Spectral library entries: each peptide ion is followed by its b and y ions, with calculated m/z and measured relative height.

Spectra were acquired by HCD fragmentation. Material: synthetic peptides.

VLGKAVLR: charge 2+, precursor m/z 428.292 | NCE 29
```text
Mz 175.1190 Int 84 [y1]
Mz 213.1598 Int 147 [b2]
Mz 270.1812 Int 20 [b3]
Mz 288.2030 Int 51 [y2]
Mz 293.7054 Int 58 [y5^2+]
Mz 322.2161 Int 250 [y6^2+]
Mz 378.7581 Int 460 [y7^2+]
Mz 387.2714 Int 67 [y3]
Mz 458.3085 Int 343 [y4]
Mz 469.3133 Int 24 [b5]
Mz 568.3817 Int 6 [b6]
Mz 586.4035 Int 71 [y5]
Mz 643.4250 Int 999 [y6]
Mz 756.5090 Int 137 [y7]
```

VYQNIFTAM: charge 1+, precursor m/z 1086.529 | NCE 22
```text
Mz 505.2405 Int 312 [b4]
Mz 618.3246 Int 999 [b5]
Mz 696.3385 Int 98 [y6]
Mz 765.3930 Int 629 [b6]
Mz 824.3971 Int 161 [y7]
Mz 866.4407 Int 411 [b7]
Mz 937.4778 Int 790 [b8]
```

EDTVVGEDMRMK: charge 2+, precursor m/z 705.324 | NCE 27
```text
Mz 147.1128 Int 35 [y1]
Mz 245.0768 Int 59 [b2]
Mz 278.1533 Int 26 [y2]
Mz 346.1245 Int 255 [b3]
Mz 434.2544 Int 13 [y3]
Mz 445.1929 Int 290 [b4]
Mz 483.2308 Int 106 [y8^2+]
Mz 532.7650 Int 84 [y9^2+]
Mz 544.2613 Int 99 [b5]
Mz 565.2949 Int 183 [y4]
Mz 583.2888 Int 331 [y10^2+]
Mz 601.2828 Int 8 [b6]
Mz 640.8023 Int 77 [y11^2+]
Mz 680.3218 Int 127 [y5]
Mz 730.3254 Int 9 [b7]
Mz 809.3644 Int 98 [y6]
Mz 845.3523 Int 14 [b8]
Mz 866.3859 Int 999 [y7]
Mz 965.4543 Int 688 [y8]
Mz 1064.5227 Int 92 [y9]
Mz 1132.4939 Int 21 [b10]
Mz 1165.5704 Int 31 [y10]
Mz 1263.5344 Int 12 [b11]
```

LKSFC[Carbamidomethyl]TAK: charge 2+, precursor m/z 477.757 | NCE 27
```text
Mz 147.1128 Int 79 [y1]
Mz 218.1499 Int 21 [y2]
Mz 242.1863 Int 187 [b2]
Mz 319.1976 Int 22 [y3]
Mz 329.2183 Int 24 [b3]
Mz 421.2155 Int 288 [y7^2+]
Mz 479.2282 Int 39 [y4]
Mz 626.2966 Int 87 [y5]
Mz 713.3287 Int 999 [y6]
Mz 808.4022 Int 20 [b7]
Mz 841.4236 Int 80 [y7]
```

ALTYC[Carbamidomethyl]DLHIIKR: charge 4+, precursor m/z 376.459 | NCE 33
```text
Mz 175.1190 Int 736 [y1]
Mz 185.1284 Int 260 [b2]
Mz 260.5132 Int 19 [y6^3+]
Mz 265.1947 Int 27 [y4^2+]
Mz 286.1761 Int 118 [b3]
Mz 303.2139 Int 241 [y2]
Mz 333.7241 Int 667 [y5^2+]
Mz 352.1991 Int 13 [y8^3+]
Mz 390.2661 Int 348 [y6^2+]
Mz 406.5535 Int 17 [y9^3+]
Mz 416.2980 Int 703 [y3]
Mz 447.7796 Int 235 [y7^2+]
Mz 527.7949 Int 845 [y8^2+]
Mz 529.3820 Int 999 [y4]
Mz 600.8077 Int 14 [b10^2+]
Mz 609.3266 Int 213 [y9^2+]
Mz 659.8505 Int 25 [y10^2+]
Mz 664.8552 Int 29 [b11^2+]
Mz 666.4410 Int 595 [y5]
Mz 779.5250 Int 211 [y6]
Mz 894.5519 Int 183 [y7]
Mz 1054.5826 Int 90 [y8]
```

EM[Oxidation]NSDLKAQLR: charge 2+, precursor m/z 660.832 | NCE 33
```text
Mz 175.1190 Int 349 [y1]
Mz 277.0853 Int 209 [b2]
Mz 288.2030 Int 160 [y2]
Mz 308.2005 Int 21 [y5^2+]
Mz 364.7425 Int 170 [y6^2+]
Mz 391.1282 Int 27 [b3]
Mz 416.2616 Int 275 [y3]
Mz 422.2560 Int 76 [y7^2+]
Mz 465.7720 Int 407 [y8^2+]
Mz 487.2987 Int 999 [y4]
Mz 522.7935 Int 260 [y9^2+]
Mz 596.3112 Int 154 [y10^2+]
Mz 615.3937 Int 743 [y5]
Mz 728.4777 Int 675 [y6]
Mz 843.5047 Int 415 [y7]
Mz 930.5367 Int 379 [y8]
Mz 1033.4619 Int 39 [b9]
Mz 1044.5796 Int 429 [y9]
```

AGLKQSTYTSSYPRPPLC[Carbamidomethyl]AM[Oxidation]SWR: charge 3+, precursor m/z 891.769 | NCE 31
```text
Mz 175.1190 Int 112 [y1]
Mz 242.1499 Int 63 [b3]
Mz 370.2449 Int 192 [b4]
Mz 498.3035 Int 500 [b5]
Mz 585.3355 Int 111 [b6]
Mz 693.8421 Int 158 [y11^2+]
Mz 770.8914 Int 61 [b14^2+]
Mz 818.8898 Int 64 [y13^2+]
Mz 862.4058 Int 126 [y14^2+]
Mz 912.9296 Int 272 [y15^2+]
Mz 994.4613 Int 379 [y16^2+]
Mz 1044.9851 Int 294 [y17^2+]
Mz 1088.5011 Int 999 [y18^2+]
Mz 1133.5231 Int 122 [y9]
Mz 1152.5304 Int 785 [y19^2+]
Mz 1216.5779 Int 83 [y20^2+]
```

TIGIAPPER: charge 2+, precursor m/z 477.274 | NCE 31
```text
Mz 175.1190 Int 128 [y1]
Mz 215.1390 Int 233 [b2]
Mz 249.6372 Int 31 [y4^2+]
Mz 272.1605 Int 183 [b3]
Mz 385.2445 Int 16 [b4]
Mz 401.2143 Int 21 [y3]
Mz 498.2671 Int 343 [y4]
Mz 569.3042 Int 387 [y5]
Mz 682.3882 Int 75 [y6]
Mz 739.4097 Int 999 [y7]
```

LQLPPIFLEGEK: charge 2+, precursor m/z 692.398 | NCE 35
```text
Mz 147.1128 Int 207 [y1]
Mz 242.1499 Int 999 [b2]
Mz 333.1768 Int 32 [y3]
Mz 355.2340 Int 117 [b3]
Mz 452.2867 Int 36 [b4]
Mz 462.2195 Int 42 [y4]
Mz 466.7580 Int 72 [y8^2+]
Mz 515.2844 Int 395 [y9^2+]
Mz 575.3035 Int 44 [y5]
Mz 722.3719 Int 81 [y6]
Mz 835.4560 Int 41 [y7]
Mz 932.5088 Int 150 [y8]
Mz 1029.5615 Int 550 [y9]
Mz 1142.6456 Int 130 [y10]
```